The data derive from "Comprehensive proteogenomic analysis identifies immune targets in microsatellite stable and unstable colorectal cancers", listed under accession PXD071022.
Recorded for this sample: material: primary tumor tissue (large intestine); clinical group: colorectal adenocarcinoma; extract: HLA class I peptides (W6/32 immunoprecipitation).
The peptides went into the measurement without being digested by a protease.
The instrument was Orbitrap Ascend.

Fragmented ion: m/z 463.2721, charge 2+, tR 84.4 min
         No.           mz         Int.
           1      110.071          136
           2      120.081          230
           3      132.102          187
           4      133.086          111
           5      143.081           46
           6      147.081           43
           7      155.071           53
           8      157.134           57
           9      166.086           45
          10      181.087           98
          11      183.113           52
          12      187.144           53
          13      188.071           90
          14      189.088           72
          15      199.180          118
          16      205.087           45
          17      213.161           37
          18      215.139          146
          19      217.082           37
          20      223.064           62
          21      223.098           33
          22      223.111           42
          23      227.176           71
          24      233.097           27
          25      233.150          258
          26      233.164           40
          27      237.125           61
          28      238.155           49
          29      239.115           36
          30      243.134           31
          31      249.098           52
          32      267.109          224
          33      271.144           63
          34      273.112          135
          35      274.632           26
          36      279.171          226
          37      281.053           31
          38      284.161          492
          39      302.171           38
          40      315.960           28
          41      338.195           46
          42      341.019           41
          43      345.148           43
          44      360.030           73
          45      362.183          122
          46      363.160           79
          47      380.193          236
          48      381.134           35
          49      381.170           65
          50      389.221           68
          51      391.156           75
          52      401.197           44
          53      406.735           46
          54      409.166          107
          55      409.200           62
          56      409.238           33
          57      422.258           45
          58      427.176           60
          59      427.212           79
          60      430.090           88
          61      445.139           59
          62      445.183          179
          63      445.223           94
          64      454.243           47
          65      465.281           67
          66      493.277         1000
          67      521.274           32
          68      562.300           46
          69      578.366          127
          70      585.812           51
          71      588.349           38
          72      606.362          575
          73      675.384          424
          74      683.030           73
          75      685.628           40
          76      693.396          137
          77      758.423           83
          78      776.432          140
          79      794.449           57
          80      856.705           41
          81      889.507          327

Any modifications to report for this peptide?
Modifications to report: none.

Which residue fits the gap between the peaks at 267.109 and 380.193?
Measured gap 113.084 versus residue mass 113.084: a match to leucine or isoleucine (L/I).

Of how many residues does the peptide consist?
8 residues in total.

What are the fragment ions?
{"y1": 132.10, "y2": 233.15, "b2": 267.11, "b3": 380.19, "b4": 493.28, "b5": 606.36, "b6": 693.40, "b7": 794.45, "y2-H2O": 215.14, "y3-H2O": 302.17, "b2-H2O": 249.10, "b3-H2O": 362.18, "b5-H2O": 588.35, "b6-H2O": 675.38, "b6-H2O^2": 338.20, "b7-H2O": 776.43, "a2": 239.12, "a4": 465.28, "a5": 578.37, "int(ST)": 189.09, "int(LL-CO)": 199.18, "int(LL)": 227.18, "int(EL)": 243.13, "immonium H": 110.07}

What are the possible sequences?
* HELLISTL	secure

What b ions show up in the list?
b2, b3, b4, b5, b6 and b7.

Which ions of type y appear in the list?
y1 and y2.